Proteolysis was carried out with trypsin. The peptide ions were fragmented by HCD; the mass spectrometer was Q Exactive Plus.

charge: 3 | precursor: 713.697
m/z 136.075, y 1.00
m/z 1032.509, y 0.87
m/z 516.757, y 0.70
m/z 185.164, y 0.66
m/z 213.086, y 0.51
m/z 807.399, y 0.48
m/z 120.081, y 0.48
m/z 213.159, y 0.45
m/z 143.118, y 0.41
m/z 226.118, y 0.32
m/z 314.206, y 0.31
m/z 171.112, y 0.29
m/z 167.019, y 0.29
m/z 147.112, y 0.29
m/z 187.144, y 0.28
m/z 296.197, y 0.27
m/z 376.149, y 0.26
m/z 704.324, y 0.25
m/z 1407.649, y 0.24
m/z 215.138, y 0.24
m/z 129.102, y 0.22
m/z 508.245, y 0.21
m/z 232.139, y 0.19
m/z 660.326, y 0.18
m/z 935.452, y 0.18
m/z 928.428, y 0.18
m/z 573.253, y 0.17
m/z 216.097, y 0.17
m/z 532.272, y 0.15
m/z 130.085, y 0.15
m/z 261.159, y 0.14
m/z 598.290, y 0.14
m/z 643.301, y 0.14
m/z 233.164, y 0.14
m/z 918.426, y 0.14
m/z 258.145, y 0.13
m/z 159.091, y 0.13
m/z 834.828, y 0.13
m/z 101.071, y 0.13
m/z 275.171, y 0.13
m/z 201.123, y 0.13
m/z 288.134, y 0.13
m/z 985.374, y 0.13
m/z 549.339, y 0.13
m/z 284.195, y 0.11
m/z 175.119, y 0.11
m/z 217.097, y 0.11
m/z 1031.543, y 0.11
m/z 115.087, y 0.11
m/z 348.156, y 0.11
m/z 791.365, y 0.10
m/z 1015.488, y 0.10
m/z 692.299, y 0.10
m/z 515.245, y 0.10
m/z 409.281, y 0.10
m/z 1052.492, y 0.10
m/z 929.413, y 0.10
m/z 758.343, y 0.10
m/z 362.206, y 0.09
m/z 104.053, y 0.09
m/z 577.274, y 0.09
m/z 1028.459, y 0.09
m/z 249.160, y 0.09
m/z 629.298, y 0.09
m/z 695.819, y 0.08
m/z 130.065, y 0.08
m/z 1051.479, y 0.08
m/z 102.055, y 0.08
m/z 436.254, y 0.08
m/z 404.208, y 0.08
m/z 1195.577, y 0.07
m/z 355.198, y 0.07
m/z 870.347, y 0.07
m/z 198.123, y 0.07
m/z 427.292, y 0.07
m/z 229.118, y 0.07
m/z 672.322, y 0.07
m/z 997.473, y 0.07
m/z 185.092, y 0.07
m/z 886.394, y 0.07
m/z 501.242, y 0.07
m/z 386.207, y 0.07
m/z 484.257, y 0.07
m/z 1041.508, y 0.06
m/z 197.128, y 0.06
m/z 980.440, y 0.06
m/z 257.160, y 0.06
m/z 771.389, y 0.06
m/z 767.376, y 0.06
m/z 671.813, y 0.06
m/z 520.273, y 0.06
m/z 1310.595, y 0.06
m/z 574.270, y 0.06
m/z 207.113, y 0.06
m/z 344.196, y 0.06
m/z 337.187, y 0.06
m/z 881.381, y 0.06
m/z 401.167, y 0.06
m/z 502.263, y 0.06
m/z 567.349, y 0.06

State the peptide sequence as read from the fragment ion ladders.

The precursor ion at m/z 713.697 carries charge 3+, so its neutral mass is 2138.069 Da.

y series | from C-terminus | start H2O + H+ (19.018):
y1 147.112: +128.094 = K
y2 275.171: +128.059 = Q
y3 404.208: +129.037 = E
y4 532.272: +128.064 = Q
y5 660.326: +128.054 = Q
y6 807.399: +147.073 = F
y7 935.452: +128.053 = Q
y8 1032.509: +97.057 = P
y9 1195.577: +163.068 = Y
y10 1310.595: +115.018 = D
y11 1407.649: +97.054 = P
End of the y ladder to MH+: 731.43 = a gap of unknown composition

b fragments, read from the N-terminus, starting with one proton (1.007):
b2 213.159: +212.152 = tentatively L/I + V, order unknown
b3 314.206: +101.047 = T
b4 427.292: +113.086 = L/I

Across the two ladders, b 427.292 to the complement of y 1407.649: 305.14 = a gap of unknown composition

The steps fix [gap 212.152]TL[gap 305.14]PDYPQFQQEQK, where a mass stands for residues that they leave open. L = Leu or Ile.

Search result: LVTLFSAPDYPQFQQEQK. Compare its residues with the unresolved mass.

The gap of 212.152 is LV, calculated 212.152.
The gap of 305.14 is FSA, calculated 305.138.
Total: 2138.068 Da calculated, 2138.069 Da from the precursor.

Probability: 99%
Peak assignments: 101.071 = imm. Q | 102.055 = imm. E | 120.081 = imm. F | 129.102 = y1-H2O | 130.085 = y1-NH3 | 136.075 = imm. Y | 147.112 = y1 | 185.092 = internal PD-CO | 185.164 = a2 | 187.144 = internal TL-CO | 197.128 = internal TL-H2O | 198.123 = internal PQ-CO | 201.123 = internal VT | 213.086 = internal PD | 213.159 = b2 | 215.138 = internal TL | 226.118 = internal PQ | 233.164 = internal LF-CO | 257.160 = y2-H2O | 258.145 = y2-NH3 | 261.159 = internal LF | 275.171 = y2 | 296.197 = b3-H2O | 314.206 = b3 | 344.196 = internal TLF-H2O | 362.206 = internal TLF | 376.149 = internal PDY | 386.207 = y3-H2O | 404.208 = y3 | 409.281 = b4-H2O | 427.292 = b4 | 501.242 = internal PQFQ | 508.245 = y8-NH3 2+ | 515.245 = y4-NH3 | 516.757 = y8 2+ | 532.272 = y4 | 598.290 = y9 2+ | 629.298 = internal PQFQQ | 643.301 = y5-NH3 | 660.326 = y5 | 695.819 = y11-NH3 2+ | 704.324 = y11 2+ | 758.343 = internal PQFQQE | 807.399 = y6 | 918.426 = y7-NH3 | 935.452 = y7 | 1015.488 = y8-NH3 | 1032.509 = y8 | 1195.577 = y9 | 1310.595 = y10 | 1407.649 = y11